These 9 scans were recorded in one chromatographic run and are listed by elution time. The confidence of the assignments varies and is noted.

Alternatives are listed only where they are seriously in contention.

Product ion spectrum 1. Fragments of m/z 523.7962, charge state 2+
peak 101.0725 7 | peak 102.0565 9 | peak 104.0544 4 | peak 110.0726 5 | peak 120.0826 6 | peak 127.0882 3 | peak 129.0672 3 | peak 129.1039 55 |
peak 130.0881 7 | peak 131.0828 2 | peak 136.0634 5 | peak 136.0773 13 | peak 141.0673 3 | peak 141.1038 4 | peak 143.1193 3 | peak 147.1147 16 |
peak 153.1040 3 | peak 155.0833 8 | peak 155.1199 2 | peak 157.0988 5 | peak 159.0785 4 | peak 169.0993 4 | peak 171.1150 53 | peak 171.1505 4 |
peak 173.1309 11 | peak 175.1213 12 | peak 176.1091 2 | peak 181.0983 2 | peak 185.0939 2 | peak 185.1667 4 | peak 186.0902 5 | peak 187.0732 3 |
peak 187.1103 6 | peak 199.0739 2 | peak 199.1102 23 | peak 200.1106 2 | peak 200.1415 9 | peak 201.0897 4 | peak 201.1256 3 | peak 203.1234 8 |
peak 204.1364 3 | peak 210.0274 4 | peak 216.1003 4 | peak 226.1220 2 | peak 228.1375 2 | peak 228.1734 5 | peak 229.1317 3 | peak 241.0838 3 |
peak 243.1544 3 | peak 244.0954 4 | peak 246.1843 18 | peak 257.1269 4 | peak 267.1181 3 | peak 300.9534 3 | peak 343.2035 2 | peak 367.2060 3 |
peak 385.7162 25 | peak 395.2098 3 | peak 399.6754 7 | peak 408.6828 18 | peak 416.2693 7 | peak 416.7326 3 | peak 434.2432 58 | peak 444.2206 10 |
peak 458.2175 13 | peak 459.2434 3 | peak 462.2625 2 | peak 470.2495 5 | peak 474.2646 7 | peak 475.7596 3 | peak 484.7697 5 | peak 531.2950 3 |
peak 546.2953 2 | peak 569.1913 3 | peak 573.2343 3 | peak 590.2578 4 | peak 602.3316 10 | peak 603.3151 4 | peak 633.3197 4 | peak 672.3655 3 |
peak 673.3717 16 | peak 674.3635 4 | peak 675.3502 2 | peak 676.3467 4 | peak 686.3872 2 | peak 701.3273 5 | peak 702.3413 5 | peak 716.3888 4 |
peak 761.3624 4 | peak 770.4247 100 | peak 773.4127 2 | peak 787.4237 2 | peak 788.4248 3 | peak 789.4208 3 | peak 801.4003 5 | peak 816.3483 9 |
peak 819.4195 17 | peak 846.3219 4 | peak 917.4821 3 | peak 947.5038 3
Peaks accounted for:
mz,ion
147.11,y1
246.18,y2
462.26,y4
819.42,y7
474.26,y8(2+)
228.17,b2
343.20,b3
686.39,b6
801.40,b7
129.10,y1-18
130.09,y1-17
773.41,a7
Plausible peptides:
#1 VKDT[Formyl]ITDVK [outside chance, 35%]

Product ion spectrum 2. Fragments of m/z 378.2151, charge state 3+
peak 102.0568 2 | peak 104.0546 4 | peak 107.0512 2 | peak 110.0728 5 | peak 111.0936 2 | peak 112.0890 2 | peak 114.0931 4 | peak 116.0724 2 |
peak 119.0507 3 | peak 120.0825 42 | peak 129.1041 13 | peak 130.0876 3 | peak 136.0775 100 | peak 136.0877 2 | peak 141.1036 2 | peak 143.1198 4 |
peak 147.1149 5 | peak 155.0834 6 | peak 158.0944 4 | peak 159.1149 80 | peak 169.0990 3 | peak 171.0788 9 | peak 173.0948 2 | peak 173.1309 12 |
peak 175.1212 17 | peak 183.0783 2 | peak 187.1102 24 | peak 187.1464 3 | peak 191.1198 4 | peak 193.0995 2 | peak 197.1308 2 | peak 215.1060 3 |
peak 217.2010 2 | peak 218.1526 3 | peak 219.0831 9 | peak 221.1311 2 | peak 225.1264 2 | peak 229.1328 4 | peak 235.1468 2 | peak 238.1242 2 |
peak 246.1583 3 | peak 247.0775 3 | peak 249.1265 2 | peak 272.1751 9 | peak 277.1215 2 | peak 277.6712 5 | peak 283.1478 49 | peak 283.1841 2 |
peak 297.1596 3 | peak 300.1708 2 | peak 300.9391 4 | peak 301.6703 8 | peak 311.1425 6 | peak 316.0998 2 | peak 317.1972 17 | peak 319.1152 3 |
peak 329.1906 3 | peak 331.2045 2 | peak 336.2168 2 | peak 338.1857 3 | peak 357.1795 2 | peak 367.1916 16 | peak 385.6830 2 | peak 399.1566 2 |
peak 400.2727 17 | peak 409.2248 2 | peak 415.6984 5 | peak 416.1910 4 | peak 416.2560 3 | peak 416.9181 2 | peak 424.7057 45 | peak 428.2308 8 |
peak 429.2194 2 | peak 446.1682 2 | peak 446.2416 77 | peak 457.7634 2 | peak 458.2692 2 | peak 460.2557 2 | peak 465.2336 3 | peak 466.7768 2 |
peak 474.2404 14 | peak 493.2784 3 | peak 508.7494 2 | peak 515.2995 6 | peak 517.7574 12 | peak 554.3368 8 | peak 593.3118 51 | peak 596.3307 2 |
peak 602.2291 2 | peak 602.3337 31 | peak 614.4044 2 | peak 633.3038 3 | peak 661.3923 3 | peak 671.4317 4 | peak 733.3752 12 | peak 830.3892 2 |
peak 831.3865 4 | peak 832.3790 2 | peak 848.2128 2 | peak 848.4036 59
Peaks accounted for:
mz,ion
175.12,y1
614.40,y5
671.43,y6
336.22,y6(2+)
457.76,y8(2+)
493.28,y9(2+)
329.19,y9(3+)
158.09,y1-17
191.12,a2
102.06,imm(E)
112.09,imm(R-17)
120.08,imm(F)
458.27,y8(2+) 13C
Plausible peptides:
#1 FANEGPTLKR [uncertain, 50%]

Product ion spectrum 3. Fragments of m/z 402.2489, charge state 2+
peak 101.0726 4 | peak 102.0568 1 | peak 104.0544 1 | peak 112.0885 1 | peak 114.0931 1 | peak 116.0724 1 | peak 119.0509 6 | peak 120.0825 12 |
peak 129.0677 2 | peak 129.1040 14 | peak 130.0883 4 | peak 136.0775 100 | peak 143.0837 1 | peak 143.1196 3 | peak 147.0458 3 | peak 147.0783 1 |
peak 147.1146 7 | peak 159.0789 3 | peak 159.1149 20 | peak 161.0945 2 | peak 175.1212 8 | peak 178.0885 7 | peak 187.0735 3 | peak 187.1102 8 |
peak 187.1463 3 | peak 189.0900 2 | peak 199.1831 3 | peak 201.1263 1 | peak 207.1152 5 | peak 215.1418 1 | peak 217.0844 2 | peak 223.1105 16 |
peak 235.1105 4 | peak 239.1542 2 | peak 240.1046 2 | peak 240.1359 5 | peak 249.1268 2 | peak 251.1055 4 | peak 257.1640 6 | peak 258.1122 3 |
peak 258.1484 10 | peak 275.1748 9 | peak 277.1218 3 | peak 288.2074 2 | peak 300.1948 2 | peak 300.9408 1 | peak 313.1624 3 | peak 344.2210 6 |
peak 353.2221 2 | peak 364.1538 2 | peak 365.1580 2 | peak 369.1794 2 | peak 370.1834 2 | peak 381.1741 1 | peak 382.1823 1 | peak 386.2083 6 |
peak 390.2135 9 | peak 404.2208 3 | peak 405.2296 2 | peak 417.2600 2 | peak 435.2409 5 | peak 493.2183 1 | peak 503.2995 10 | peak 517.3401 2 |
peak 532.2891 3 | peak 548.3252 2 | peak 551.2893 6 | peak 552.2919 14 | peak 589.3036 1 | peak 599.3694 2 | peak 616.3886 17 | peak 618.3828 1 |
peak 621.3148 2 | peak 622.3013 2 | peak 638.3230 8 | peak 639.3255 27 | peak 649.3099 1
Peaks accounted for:
mz,ion
175.12,y1
390.21,y3
503.30,y4
616.39,y5
187.11,b2
300.19,b3
159.11,a2
101.07,imm(Q)
112.09,imm(R-17)
Plausible peptides:
#1 SVIISQR isolated at M+1 [outside chance, 25%]

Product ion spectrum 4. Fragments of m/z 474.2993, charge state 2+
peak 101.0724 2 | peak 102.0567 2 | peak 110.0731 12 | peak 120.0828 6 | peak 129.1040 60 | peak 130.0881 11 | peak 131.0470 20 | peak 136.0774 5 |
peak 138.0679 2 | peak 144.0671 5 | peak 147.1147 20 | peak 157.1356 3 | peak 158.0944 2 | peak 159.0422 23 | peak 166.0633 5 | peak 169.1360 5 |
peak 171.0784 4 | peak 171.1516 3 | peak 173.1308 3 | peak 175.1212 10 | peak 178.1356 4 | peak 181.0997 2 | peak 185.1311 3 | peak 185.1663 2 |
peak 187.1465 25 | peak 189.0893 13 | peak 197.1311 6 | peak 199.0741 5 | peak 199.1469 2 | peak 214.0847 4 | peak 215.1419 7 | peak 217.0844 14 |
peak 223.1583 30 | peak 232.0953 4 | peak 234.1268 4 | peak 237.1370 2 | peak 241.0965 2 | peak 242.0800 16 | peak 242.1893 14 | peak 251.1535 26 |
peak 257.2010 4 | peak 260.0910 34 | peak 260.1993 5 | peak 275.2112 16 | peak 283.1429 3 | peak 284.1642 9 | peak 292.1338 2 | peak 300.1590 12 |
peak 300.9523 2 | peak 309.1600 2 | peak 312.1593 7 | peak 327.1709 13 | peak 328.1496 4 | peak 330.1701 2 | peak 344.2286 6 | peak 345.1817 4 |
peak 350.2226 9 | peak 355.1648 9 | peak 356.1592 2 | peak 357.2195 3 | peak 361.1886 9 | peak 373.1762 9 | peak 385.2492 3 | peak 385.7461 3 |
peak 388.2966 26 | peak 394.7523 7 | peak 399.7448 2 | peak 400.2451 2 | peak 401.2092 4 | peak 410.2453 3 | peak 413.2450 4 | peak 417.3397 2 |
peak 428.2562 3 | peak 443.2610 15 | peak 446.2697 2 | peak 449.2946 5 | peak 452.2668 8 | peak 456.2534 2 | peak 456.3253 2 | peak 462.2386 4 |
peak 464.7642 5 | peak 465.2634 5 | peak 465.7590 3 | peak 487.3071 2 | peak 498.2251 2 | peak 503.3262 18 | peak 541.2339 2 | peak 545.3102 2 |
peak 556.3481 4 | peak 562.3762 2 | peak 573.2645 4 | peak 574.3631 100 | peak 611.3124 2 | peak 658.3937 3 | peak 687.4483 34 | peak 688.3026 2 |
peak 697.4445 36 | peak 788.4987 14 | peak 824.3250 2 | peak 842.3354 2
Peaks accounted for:
mz,ion
175.12,y1
487.31,y4
697.44,y6
251.15,b2
158.09,y1-17
223.16,a2
101.07,imm(Q)
110.07,imm(H)
Plausible peptides:
#1 HIPLIAQR [outside chance, 35%]

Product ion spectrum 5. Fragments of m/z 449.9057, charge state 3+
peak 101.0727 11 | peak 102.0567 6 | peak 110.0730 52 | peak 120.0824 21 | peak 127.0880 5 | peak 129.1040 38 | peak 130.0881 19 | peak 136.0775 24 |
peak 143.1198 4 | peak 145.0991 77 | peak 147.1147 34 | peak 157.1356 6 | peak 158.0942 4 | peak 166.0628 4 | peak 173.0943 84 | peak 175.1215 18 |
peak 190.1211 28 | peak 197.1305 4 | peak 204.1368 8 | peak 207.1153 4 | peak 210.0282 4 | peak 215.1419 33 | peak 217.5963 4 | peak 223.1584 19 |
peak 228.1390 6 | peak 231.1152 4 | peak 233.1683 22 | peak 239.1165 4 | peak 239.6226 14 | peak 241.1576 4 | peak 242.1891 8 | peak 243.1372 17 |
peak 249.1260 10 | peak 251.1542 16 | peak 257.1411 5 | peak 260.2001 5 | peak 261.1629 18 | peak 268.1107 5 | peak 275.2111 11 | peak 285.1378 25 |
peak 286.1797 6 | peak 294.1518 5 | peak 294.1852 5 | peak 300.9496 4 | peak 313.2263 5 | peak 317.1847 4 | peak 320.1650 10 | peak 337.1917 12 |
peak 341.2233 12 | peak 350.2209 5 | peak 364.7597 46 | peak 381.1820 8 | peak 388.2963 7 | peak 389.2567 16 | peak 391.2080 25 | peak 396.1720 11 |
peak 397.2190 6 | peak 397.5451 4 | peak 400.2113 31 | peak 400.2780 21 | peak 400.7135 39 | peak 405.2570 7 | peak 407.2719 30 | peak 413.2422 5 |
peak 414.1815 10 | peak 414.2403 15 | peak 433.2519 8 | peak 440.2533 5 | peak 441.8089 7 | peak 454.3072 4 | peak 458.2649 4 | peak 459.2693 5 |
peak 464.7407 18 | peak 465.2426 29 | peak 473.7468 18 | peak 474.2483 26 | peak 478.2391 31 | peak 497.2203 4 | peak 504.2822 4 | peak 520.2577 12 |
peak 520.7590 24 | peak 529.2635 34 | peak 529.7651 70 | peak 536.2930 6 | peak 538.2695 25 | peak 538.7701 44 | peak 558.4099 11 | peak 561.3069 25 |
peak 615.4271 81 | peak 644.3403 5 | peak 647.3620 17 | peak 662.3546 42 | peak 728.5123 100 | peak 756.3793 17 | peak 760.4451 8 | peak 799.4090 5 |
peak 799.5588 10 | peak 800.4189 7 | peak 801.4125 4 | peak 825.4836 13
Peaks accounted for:
mz,ion
147.11,y1
294.15,y2
381.18,y3
478.24,y4
239.62,y4(2+)
520.26,y9(2+)
251.15,b2
536.29,b5
756.38,b7
129.10,y1-18
130.09,y1-17
317.18,y3-64
414.24,y4-64
223.16,a2
102.06,imm(E)
110.07,imm(H)
136.08,imm(Y)
520.76,y9(2+) 13C
Plausible peptides:
#1 LHGVEYGLPSM[Oxidation]K isolated at M+1 [probable, 85%]

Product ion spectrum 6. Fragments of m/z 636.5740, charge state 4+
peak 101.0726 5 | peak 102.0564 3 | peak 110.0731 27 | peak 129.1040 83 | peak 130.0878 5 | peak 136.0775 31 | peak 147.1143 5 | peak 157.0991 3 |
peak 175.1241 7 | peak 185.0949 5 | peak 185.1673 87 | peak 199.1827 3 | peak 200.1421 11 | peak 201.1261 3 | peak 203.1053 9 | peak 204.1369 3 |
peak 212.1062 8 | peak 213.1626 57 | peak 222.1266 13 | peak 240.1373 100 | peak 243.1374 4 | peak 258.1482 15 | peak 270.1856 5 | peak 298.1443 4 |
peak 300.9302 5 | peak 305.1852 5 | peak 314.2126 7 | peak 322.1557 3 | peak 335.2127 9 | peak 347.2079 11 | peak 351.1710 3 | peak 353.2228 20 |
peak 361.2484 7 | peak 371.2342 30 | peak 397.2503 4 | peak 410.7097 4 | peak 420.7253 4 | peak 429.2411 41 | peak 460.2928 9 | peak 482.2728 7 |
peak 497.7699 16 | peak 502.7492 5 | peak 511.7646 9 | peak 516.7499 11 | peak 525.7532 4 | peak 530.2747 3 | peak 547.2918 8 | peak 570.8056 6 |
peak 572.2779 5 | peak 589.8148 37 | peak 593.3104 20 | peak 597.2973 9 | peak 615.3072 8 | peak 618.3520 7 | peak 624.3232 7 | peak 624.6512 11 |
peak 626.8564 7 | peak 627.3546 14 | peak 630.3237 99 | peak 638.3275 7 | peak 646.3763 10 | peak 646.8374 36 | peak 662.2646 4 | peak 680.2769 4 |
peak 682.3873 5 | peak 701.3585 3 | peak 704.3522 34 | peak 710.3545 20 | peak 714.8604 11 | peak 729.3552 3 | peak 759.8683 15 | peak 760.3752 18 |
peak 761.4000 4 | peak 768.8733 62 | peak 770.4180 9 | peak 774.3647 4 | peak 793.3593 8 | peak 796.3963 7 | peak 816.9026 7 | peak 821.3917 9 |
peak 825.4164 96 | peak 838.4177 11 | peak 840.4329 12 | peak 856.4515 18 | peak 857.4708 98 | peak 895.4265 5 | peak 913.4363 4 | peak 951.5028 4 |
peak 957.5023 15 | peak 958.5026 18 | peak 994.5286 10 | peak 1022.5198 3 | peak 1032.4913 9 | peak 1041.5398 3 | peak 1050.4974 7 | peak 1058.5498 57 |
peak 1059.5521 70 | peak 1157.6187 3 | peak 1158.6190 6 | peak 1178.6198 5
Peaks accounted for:
mz,ion
147.11,y1
204.14,y2
305.19,y3
547.29,y5
710.35,y6
838.42,y7
951.50,y8
593.31,y10(2+)
572.28,b5
714.86,b14(2+)
796.40,b15(2+)
129.10,y1-18
130.09,y1-17
821.39,y7-17
410.71,y7-18(2+)
840.43,b8-18
420.73,b8-18(2+)
101.07,imm(Q)
102.06,imm(E)
136.08,imm(Y)
Plausible peptides:
#1 NDKDVSKAPEATTAYLQYNQTGK isolated at M+1 [probable, 90%]

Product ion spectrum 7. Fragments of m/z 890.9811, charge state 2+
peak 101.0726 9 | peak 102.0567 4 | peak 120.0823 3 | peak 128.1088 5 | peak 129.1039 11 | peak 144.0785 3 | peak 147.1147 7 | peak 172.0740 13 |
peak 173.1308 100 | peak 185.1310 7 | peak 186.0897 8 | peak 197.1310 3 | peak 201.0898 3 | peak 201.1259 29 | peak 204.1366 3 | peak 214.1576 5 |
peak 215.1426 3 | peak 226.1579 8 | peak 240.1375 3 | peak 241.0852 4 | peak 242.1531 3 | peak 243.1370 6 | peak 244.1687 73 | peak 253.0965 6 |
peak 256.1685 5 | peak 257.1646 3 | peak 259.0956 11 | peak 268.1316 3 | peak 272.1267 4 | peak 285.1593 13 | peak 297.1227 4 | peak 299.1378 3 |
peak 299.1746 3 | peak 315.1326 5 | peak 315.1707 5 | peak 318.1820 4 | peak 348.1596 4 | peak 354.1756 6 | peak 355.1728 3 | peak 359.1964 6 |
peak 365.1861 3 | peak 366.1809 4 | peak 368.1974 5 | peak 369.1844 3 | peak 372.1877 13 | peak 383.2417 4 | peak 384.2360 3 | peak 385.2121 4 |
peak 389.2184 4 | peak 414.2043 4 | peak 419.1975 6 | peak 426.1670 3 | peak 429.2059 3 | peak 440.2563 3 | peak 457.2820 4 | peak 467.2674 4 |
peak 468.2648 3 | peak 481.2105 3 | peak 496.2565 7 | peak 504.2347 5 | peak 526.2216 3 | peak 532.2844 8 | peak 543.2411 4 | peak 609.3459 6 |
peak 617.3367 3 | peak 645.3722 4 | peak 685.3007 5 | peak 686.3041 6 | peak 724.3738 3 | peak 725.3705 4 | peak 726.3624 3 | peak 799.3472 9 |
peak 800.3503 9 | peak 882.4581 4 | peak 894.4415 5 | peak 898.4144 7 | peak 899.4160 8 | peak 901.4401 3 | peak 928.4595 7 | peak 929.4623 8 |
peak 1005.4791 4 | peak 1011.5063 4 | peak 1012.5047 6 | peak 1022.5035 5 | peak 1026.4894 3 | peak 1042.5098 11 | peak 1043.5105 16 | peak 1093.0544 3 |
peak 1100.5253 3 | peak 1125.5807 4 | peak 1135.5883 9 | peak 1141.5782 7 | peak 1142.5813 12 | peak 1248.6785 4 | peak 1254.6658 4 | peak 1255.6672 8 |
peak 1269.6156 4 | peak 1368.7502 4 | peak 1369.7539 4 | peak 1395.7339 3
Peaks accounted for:
mz,ion
147.11,y1
204.14,y2
318.18,y3
389.22,y4
617.34,y6
894.44,y8
1022.50,y9
1135.59,y10
1248.68,y11
1395.73,y12
185.13,b2
256.17,b3
385.21,b4
532.28,b5
645.37,b6
129.10,y1-18
372.19,y4-17
1005.48,y9-17
101.07,imm(Q)
102.06,imm(E)
120.08,imm(F)
Plausible peptides:
#1 IAAEFILQNYLDANGK isolated at M+1 [probable, 90%]

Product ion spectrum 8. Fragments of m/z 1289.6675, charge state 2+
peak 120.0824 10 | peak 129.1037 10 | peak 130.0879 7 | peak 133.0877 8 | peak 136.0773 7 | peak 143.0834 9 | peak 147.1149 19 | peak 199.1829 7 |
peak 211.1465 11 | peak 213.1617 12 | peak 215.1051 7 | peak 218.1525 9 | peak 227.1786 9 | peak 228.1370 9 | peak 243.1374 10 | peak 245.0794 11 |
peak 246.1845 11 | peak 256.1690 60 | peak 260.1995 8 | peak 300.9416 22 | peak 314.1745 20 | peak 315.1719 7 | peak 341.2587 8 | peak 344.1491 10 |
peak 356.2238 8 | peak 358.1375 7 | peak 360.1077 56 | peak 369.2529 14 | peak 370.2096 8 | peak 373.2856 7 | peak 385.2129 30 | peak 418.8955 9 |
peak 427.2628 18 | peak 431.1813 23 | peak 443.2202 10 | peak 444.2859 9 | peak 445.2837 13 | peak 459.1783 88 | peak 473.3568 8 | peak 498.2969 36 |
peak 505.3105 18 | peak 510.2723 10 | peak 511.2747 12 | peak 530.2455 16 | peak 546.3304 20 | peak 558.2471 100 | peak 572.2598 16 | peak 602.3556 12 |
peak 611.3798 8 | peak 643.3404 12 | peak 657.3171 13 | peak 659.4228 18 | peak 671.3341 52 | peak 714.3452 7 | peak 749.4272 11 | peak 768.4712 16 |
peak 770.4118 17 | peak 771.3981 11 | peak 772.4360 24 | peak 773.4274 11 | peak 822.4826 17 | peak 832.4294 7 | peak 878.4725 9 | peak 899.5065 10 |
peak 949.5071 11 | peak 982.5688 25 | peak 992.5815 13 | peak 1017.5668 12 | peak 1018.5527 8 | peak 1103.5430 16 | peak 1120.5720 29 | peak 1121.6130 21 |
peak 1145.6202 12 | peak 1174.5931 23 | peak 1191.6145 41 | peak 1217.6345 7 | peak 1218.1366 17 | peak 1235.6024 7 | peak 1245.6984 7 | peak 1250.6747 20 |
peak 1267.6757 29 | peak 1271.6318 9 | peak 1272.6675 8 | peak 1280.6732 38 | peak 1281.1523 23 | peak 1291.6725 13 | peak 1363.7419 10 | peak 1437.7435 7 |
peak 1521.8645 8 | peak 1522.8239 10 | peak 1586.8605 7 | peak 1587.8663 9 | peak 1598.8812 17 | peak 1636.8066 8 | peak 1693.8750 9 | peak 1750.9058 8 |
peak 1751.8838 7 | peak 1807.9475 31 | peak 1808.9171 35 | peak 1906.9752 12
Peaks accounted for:
mz,ion
147.11,y1
218.15,y2
445.28,y4
546.33,y5
659.42,y6
822.48,y7
992.58,y9
1250.67,y11
1363.74,y12
1693.88,y16
1750.91,y17
1807.95,y18
1906.98,y19
245.08,b2
360.11,b3
459.18,b4
558.25,b5
671.33,b6
770.41,b7
129.10,y1-18
130.09,y1-17
431.18,a4
643.34,a6
314.17,internal-DVV
344.15,internal-EDV
369.25,internal-VIVG
427.26,internal-DVVI
443.22,internal-EDVV
136.08,imm(Y)
Plausible peptides:
#1 DEDVVIVGGGDSAIEEGLYLTNIAK isolated at M+1 [secure, 99%]

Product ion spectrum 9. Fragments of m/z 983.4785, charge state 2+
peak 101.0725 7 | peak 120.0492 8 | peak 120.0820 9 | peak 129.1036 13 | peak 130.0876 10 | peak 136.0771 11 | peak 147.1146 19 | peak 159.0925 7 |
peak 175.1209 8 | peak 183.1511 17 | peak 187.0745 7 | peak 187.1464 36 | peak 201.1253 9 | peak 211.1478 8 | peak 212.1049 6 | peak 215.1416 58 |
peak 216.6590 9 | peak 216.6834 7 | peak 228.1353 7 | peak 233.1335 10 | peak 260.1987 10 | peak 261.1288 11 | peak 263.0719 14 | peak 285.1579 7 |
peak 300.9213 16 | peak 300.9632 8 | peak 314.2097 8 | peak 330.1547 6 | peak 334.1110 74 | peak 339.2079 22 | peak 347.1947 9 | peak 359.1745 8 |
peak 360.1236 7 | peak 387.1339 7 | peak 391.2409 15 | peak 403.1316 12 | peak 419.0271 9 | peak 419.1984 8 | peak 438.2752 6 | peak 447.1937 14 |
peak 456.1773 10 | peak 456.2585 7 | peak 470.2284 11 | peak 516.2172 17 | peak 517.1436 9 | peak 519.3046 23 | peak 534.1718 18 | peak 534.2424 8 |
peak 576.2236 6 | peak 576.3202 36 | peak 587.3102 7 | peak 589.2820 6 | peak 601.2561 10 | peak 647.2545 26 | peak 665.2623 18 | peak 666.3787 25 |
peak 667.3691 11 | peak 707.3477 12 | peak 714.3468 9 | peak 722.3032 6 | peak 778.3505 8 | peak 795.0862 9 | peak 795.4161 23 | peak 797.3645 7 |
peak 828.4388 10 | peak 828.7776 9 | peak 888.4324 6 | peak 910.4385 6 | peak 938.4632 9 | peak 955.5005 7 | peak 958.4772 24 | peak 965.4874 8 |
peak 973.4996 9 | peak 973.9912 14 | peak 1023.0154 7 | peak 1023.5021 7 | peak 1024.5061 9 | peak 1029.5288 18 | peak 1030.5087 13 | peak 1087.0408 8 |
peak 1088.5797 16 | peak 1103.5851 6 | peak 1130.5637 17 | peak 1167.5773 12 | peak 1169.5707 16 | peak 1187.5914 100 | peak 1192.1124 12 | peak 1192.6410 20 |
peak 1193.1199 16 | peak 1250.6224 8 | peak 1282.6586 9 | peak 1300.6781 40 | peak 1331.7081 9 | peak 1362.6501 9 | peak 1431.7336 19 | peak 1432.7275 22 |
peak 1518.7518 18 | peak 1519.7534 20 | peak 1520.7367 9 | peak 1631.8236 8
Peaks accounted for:
mz,ion
147.11,y1
260.20,y2
391.24,y3
519.30,y5
666.38,y6
795.42,y7
958.48,y8
1029.53,y9
1130.56,y10
1187.59,y11
1300.68,y12
1431.73,y13
1518.75,y14
1631.82,y15
187.07,b2
334.11,b3
447.19,b4
665.26,b6
778.35,b7
129.10,y1-18
130.09,y1-17
1169.57,y11-18
1282.66,y12-18
707.35,y13-18(2+)
938.46,y17-18(2+)
470.23,b5-64
516.22,b5-18
647.25,b6-18
419.20,a4
120.08,imm(F)
136.08,imm(Y)
1432.73,y13 13C
1519.75,y14 13C
Plausible peptides:
#1 ADM[Oxidation]LSMIGTAYEFGAMLK isolated at M+1 [secure, 99%]

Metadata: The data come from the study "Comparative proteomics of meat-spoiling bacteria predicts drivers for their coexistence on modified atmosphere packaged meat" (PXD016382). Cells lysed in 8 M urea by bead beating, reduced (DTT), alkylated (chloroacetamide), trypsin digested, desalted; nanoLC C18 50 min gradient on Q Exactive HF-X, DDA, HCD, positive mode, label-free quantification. Experimental condition: material: bacterial cells; medium: meat simulation medium; time: exponential growth phase. Proteins were cut into peptides with trypsin. The mass spectrometer used was Q Exactive HF-X, with HCD as the fragmentation method.